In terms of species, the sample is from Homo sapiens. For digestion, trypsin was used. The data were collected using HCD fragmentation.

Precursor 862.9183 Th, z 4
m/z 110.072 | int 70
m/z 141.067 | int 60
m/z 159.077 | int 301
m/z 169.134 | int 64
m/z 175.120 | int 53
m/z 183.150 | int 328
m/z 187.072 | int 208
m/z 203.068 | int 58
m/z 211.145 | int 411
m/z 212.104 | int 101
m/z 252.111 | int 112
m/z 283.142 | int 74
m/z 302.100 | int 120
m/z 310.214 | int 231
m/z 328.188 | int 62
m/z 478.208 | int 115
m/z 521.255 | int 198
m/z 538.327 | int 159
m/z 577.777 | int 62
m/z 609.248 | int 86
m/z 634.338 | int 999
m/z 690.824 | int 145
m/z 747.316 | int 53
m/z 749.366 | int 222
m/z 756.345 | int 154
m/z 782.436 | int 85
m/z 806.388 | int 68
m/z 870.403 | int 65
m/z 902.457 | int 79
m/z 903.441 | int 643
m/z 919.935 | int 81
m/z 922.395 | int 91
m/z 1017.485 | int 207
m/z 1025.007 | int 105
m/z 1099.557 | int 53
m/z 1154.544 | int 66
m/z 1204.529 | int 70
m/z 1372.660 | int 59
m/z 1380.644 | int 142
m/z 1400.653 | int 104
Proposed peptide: DADSTEFRPNAPVPLVIDMPEHNPGN[+0.9840]LGGTMR
Estimated confidence: 0.99
Molecular formula: C147H230N42O50S2; Calculated monoisotopic mass: 3447.6187 Da; Error: +7.3 ppm; Explained intensity: 92%; Bonds covered: 17 of 31; Protein's organism: Homo sapiens
Labelled peaks:
m/z 175.120: y1
m/z 521.255: y5
m/z 634.338: y6
m/z 749.366: y7
m/z 806.388: y8
m/z 903.441: y9
m/z 1017.485: y10
m/z 1154.544: y11
m/z 577.777: y11^2
m/z 1380.644: y13
m/z 690.824: y13^2
m/z 756.345: y14^2
m/z 870.403: y16^2
m/z 919.935: y17^2
m/z 1025.007: y19^2
m/z 187.072: b2
m/z 302.100: b3
m/z 922.395: b8
m/z 1204.529: b11
m/z 1400.653: b13
m/z 159.077: a2
m/z 1372.660: a13
m/z 183.150: internal PL-28
m/z 203.068: internal DS
m/z 211.145: internal PL
m/z 212.104: internal PN
m/z 252.111: internal HN
m/z 283.142: internal PNA
m/z 310.214: internal VPL
m/z 328.188: internal VID
m/z 478.208: internal PEHN
m/z 538.327: internal PLVID
m/z 110.072: immonium H